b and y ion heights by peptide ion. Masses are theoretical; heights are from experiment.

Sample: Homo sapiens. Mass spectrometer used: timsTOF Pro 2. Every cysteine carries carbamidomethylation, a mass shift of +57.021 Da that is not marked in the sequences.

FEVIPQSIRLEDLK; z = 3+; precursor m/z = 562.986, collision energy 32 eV
260.197  6216 <y2>
277.118  7568 <b2>
376.187  9326 <b3>
599.843  10000 <y10++>
656.867  3918 <b11++>
1198.679  1621 <y10>

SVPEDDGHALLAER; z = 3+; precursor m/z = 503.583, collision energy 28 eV
301.187  2115 <y5++>
304.162  3364 <y2>
375.199  1058 <y3>
405.235  2115 <y7++>
433.746  2788 <y8++>
488.283  5098 <y4>
548.773  7114 <y10++>
601.367  2115 <y5>
613.294  2500 <y11++>
661.820  10000 <y12++>
672.404  6636 <y6>
809.463  2886 <y7>
866.484  2019 <y8>
1096.538  961 <y10>
1225.581  2981 <y11>

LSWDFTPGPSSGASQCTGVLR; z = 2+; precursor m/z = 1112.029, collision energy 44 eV
750.346  10000 <b6>
904.420  8750 <b8>
920.462  3000 <y8>
1088.505  2500 <b10>
1135.552  3000 <y11>
1319.637  2500 <y13>

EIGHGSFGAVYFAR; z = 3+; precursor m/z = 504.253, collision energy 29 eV
246.156  1510 <y2>
392.211  393 <y7++>
393.224  2659 <y3>
437.214  2477 <b4>
494.236  1782 <b5>
509.261  302 <y9++>
556.288  10000 <y4>
581.268  1268 <b6>
606.301  725 <y11++>
655.356  1782 <y5>
726.393  786 <y6>
728.336  1450 <b7>
783.415  755 <y7>
785.358  1450 <b8>
856.395  2327 <b9>
955.463  332 <b10>

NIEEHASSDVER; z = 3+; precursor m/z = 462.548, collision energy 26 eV
304.162  8818 <y2>
403.230  2817 <y3>
450.712  5454 <y8++>
515.233  5820 <y9++>
518.257  6548 <y4>
605.289  6274 <y5>
636.297  5547 <y11++>
692.321  6636 <y6>
763.358  10000 <y7>
900.417  3091 <y8>

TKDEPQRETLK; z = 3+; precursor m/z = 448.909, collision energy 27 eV
230.150  792 <b2>
260.197  994 <y2>
286.140  202 <b5++>
323.698  453 <y5++>
345.177  986 <b3>
361.245  226 <y3>
387.727  323 <y6++>
428.220  954 <b7++>
436.253  10000 <y7++>
474.219  825 <b4>
490.287  994 <y4>
492.741  1787 <b8++>
500.775  2700 <y8++>
543.265  1763 <b9++>
558.288  9004 <y9++>
571.272  89 <b5>
599.807  760 <b10++>
622.336  2134 <y10++>
646.388  1455 <y5>
699.331  428 <b6>
774.447  1043 <y6>
855.432  760 <b7>
871.500  4163 <y7>
984.474  720 <b8>
1000.542  283 <y8>
1085.522  299 <b9>
1115.569  315 <y9>

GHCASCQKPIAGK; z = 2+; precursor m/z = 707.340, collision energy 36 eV
195.088  7041 <b2>
275.171  7886 <y3>
355.118  8027 <b3>
388.255  1409 <y4>
426.155  7466 <b4>
485.308  10000 <y5>
513.187  4648 <b5>
613.403  6338 <y6>
673.218  5635 <b6>
801.277  7324 <b7>
901.492  4507 <y8>
929.372  2957 <b8>
988.524  3381 <y9>
1059.562  1549 <y10>
1139.508  3521 <b10>
1210.546  1409 <b11>
1219.592  8452 <y11>
1356.651  1409 <y12>

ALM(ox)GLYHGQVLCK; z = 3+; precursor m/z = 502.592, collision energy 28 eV
307.143  5640 <y2>
420.228  7339 <y3>
421.221  6274 <y7++>
519.296  3403 <y4>
559.295  7021 <y9++>
587.805  10000 <y10++>
661.323  6274 <y11++>
704.376  5317 <y6>
841.435  1064 <y7>
1004.498  5850 <y8>

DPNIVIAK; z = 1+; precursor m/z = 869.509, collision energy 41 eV
331.234  6240 <y3>
430.302  3201 <y4>
440.214  3999 <b4>
539.282  5278 <b5>
543.386  3760 <y5>
652.366  5278 <b6>
657.429  1920 <y6>
723.404  3359 <b7>
754.482  10000 <y7>